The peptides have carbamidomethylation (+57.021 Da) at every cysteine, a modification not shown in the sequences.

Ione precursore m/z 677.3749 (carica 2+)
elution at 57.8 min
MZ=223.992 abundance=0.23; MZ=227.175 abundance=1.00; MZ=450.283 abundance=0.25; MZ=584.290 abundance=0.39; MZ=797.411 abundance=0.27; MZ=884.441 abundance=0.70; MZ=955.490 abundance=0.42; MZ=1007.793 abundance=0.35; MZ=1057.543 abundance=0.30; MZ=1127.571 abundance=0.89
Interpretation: LLATASFTK[Lactyl]SSR, very weak, 35%
Peak assignments: 797.41 is y6, 884.44 is y7 +S, 955.49 is y8 +A, 1127.57 is y10 +AT, 227.18 is b2 +LL

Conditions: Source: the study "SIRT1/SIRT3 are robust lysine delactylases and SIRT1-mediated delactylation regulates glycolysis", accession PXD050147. Species of origin: Homo sapiens. Conditions of this sample: strain: HepG2; material: cells; health: hepatoblastoma; genotype: SIRT1 knockout; extract: lysine lactylation peptide enrichment (pan anti-Kla). Proteolytic enzyme: trypsin. The instrument was Q Exactive HF, and the fragmentation method was HCD.